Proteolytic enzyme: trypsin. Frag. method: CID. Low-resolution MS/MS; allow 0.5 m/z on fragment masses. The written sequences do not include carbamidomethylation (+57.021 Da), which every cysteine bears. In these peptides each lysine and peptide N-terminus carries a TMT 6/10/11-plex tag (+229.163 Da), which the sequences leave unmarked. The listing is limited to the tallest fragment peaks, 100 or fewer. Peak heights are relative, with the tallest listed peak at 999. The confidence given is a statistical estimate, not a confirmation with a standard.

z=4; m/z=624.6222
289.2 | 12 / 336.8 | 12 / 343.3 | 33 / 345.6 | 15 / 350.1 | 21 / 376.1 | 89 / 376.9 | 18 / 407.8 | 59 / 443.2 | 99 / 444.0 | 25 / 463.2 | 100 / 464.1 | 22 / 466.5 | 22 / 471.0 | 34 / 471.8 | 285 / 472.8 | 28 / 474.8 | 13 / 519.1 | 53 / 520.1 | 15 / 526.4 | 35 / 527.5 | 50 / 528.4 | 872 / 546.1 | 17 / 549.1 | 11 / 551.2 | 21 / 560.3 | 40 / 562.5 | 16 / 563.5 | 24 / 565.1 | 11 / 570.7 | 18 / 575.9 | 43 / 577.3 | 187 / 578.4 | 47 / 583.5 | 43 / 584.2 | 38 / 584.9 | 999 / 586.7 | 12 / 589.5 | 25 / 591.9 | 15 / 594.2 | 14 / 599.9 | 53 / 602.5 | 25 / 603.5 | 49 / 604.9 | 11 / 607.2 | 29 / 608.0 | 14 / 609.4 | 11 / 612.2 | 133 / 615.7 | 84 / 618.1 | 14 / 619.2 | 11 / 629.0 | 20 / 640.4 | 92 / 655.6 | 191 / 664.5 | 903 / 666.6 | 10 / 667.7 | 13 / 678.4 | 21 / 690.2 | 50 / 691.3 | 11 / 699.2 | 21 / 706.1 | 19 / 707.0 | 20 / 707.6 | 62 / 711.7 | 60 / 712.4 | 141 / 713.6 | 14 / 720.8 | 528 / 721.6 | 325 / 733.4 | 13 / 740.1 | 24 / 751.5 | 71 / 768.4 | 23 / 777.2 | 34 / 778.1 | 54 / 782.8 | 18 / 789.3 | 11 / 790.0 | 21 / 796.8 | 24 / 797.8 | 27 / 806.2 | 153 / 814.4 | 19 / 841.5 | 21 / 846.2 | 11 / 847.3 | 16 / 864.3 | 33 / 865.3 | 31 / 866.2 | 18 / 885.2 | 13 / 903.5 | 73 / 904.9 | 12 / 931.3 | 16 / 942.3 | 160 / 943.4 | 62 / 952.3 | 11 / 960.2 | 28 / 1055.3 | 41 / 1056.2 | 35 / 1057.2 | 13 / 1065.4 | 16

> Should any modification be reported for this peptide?
No modification to report.

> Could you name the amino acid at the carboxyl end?
The residue is lysine (K).

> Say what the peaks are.
- 343.3: b1
- 376.1: y1
- 376.9: y1 M+1
- 443.2: b6++
- 463.2: y2
- 464.1: y2 M+1
- 471.8: b7++
- 528.4: b8++
- 577.3: y3
- 578.4: y3 M+1
- 584.9: b9++
- 612.2: y9-H2O++ or y9-NH3++
- 655.6: y10-H2O++ or y10-NH3++
- 664.5: y10++
- 690.2: y4
- 691.3: y4 M+1
- 699.2: b4
- 712.4: y11-NH3++ or y11-H2O++
- 720.8: y11++
- 806.2: y13++
- 841.5: y14++
- 942.3: b7
- 943.4: b7 M+1
- 1055.3: b8
- 1056.2: b8 M+1

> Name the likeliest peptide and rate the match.
IPCVDAGLISPLVQLLNSK [secure]

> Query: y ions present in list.
y1, y2, y3, y4, y10, y11, y13 and y14.